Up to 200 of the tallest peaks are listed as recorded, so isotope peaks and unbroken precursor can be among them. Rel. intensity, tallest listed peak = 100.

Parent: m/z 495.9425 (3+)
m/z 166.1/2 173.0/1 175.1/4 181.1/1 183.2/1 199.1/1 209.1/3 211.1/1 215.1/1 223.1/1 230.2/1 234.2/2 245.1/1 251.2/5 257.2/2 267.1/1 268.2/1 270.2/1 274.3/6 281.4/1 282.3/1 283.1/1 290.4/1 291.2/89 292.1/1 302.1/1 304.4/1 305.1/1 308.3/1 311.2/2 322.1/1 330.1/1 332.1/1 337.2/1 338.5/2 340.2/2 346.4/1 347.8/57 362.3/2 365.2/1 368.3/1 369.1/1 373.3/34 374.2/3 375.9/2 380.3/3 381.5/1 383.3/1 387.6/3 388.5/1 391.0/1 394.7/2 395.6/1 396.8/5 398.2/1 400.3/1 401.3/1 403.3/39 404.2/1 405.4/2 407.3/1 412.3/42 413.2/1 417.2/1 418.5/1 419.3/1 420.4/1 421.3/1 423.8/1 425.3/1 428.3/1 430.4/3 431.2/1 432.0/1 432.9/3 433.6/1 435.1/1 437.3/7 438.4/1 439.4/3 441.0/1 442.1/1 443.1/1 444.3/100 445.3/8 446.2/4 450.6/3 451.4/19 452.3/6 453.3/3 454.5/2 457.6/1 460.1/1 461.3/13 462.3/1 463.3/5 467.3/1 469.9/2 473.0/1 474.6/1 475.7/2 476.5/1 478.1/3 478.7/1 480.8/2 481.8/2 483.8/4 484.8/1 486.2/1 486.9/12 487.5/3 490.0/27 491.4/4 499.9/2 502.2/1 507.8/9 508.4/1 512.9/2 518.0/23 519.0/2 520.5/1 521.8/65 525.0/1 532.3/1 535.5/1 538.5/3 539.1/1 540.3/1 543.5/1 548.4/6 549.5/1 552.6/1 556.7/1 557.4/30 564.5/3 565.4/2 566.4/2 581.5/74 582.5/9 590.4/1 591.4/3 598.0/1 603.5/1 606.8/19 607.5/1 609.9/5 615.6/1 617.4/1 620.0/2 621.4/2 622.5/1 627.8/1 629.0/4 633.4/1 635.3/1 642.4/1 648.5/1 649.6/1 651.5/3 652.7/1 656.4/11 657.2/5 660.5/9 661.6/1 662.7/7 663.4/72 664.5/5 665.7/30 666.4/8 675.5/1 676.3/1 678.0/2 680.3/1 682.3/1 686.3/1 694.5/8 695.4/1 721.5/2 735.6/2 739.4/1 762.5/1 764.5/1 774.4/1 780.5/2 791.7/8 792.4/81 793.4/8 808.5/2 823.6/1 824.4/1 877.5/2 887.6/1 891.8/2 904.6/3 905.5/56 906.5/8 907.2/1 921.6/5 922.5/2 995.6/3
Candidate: [TMTpro]-WGDEIHAVVR (confident, 99%)
Elemental formula: C61[13C]7H105N17[15N]2O18
Precursor mass error: -0.3 ppm
Explained intensity: 65%
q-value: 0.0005
Source protein: Glutamine--fructose-6-phosphate aminotransferase [isomerizing] (glmS, A0A5P2AQ86)
Location: 429-438
Annotated peaks: y1 at 175.1, y2 at 274.3, y3 at 373.3, y4 at 444.3, y5 at 581.5, y5++ at 291.2, y6 at 694.5, y6++ at 347.8, y7++ at 412.3, y8++ at 469.9, y9 at 995.6, b1 at 491.4, b2 at 548.4, b3 at 663.4, b4 at 792.4, b5 at 905.5, b6++ at 521.8, b7++ at 557.4, b8++ at 606.8, b9++ at 656.4, a1 at 463.3, y3 M+1 at 374.2, y4 M+1 at 445.3, b2 M+1 at 549.5, y5 M+1 at 582.5, b3 M+1 at 664.5, y6 M+1 at 695.4, b4 M+1 at 793.4, b5 M+1 at 906.5

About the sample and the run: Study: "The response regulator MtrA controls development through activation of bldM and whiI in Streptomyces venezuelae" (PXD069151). The sample is from Streptomyces venezuelae. The study asks how the response regulator MtrA controls development in Streptomyces venezuelae, whose deletion mutant is bald on R2YE but sporulates on MYM agar. Wild-type and mtrA deletion strains were grown on MYM or R2YE (without glucose) agar and compared by TMT-multiplexed proteomics. Conditions of this sample: strain: NRRL B-65442; material: mycelium from agar colonies; time: 5 days; mixed channels: wild type and mtrA deletion, each on MYM agar and R2YE agar; genome: NZ_CP018074.1. The enzyme used for digestion was trypsin. Which instrument and fragmentation? Orbitrap Eclipse and CID. Fragments were measured at unit resolution, so match them within 0.5 m/z.